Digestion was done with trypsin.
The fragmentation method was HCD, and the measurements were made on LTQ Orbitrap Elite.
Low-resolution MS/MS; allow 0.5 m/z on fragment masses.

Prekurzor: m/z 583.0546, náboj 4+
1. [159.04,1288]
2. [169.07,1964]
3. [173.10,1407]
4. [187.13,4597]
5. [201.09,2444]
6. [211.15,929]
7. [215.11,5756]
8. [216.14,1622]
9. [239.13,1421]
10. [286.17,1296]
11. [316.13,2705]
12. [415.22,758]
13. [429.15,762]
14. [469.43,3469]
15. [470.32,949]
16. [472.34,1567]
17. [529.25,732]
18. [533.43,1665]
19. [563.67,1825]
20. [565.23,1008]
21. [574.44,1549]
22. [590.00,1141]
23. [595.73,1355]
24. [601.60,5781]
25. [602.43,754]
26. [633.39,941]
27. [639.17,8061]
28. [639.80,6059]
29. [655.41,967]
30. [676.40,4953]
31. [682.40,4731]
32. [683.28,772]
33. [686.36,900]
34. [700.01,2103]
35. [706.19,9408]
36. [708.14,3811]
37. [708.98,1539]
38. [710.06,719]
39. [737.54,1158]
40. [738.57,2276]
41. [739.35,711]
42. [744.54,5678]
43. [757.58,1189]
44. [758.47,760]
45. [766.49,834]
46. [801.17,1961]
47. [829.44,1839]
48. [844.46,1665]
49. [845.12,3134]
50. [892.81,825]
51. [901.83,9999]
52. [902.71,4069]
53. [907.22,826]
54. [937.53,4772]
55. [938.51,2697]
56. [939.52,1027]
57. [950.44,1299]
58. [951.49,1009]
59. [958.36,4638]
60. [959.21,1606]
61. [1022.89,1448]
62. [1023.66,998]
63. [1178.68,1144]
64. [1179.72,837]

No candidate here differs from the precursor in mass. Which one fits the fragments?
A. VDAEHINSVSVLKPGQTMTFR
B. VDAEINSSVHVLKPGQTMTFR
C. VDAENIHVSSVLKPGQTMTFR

B. Matched b and y ions per candidate: 16 for A, 23 for B and 19 for C.

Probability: 99%
Labelled peaks: 187.13 (a2), 215.11 (b2), 286.17 (b3), 415.22 (b4), 469.43 (y8++), 472.34 (y12+++), 533.43 (y9++), 563.67 (y15+++), 590.00 (y10++), 601.60 (y16+++), 639.80 (y11++), 655.41 (y5), 682.40 (y18+++), 706.19 (y19+++), 708.14 (y12++), 744.54 (y20+++), 757.58 (y13++), 801.17 (y14++), 844.46 (y15++), 901.83 (y16++), 937.53 (y8), 938.51 (y8 iso1), 958.36 (y17++), 1022.89 (y18++), 1178.68 (y10), 1179.72 (y10 iso1)